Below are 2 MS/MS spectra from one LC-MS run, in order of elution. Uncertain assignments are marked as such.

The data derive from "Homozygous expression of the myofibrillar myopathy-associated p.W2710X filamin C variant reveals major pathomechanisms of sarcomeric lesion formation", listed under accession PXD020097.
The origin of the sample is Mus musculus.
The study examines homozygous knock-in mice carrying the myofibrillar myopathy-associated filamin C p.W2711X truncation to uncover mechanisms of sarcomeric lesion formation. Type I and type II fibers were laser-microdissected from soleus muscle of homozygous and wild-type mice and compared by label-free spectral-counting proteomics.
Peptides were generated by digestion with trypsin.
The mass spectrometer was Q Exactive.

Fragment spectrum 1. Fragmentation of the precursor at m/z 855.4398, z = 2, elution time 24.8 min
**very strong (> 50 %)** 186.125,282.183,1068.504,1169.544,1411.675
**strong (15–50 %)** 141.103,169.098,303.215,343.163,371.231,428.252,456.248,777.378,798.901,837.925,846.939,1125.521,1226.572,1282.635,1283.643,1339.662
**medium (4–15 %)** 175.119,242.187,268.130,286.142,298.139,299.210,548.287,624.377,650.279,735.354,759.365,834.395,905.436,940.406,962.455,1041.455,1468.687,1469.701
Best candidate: IK[Carbamidomethyl]ELTYQTEEDRK
Chance of being right: 65%
Alternatives: [Carbamidomethyl]-IKELTYQTEEDRK (10%)
What each peak is, taking the likeliest candidate: {"y11": 1411.68, "y9": 1169.54, "b2-NH3": 282.18, "y8": 1068.50, "y10 iso1": 1283.64, "y2": 303.22, "y10": 1282.64, "y12²⁺": 798.90, "y6": 777.38, "b3": 428.25, "b2": 299.21, "y7": 905.44, "y6-H2O": 759.37, "b5-H2O": 624.38}

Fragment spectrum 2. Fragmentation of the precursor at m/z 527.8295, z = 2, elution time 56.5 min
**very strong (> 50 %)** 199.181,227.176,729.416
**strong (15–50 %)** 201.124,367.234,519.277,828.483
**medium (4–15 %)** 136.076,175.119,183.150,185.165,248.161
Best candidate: IIVPLK[Formyl]DTK
Chance of being right: 85%
What each peak is: {"y6": 729.42, "a2": 199.18, "b2": 227.18, "y7": 828.48, "int PLK[Formyl]": 367.23, "y4": 519.28, "y2": 248.16}